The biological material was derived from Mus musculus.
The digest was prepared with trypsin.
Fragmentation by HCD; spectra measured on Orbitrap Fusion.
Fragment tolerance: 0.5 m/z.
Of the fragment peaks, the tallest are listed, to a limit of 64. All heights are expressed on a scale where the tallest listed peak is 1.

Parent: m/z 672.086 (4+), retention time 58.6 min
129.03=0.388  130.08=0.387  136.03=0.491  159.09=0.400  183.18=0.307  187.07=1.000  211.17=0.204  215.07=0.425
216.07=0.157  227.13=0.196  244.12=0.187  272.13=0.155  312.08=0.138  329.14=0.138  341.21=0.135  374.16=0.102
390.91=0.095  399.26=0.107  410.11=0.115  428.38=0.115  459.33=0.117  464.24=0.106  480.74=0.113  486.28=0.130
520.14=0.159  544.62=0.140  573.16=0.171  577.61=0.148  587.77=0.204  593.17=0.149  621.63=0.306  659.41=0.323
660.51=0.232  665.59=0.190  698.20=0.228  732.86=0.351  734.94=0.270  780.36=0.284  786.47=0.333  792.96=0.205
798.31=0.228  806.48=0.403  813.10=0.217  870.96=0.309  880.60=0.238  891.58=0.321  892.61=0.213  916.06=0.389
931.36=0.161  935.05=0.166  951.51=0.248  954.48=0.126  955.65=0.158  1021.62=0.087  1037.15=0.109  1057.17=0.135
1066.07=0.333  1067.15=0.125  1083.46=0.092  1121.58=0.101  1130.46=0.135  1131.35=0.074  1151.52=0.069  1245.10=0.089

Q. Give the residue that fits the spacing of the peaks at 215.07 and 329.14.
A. gap=114.07; residue=asparagine (N); residue mass=114.04

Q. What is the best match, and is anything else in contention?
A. TLNPEFNEEFFYDIKHSDLAKK (very strong)

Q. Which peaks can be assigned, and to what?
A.
mz,ion
187.07,a2
136.03,Imm-Y
215.07,b2
806.48,y13++
129.03,y1-H2O
732.86,y12++
786.47,y19+++
1066.07,y17++
659.41,y11++
870.96,y14++
880.60,b14++
798.31,y7 or b7-H2O
312.08,b3-NH3
329.14,b3
1130.46,y18++
459.33,y4
1021.62,y9-H2O

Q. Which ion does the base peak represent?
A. You are looking at a2 at m/z 187.07, which corresponds to the first 2 residues (TL), charge 1+, minus CO.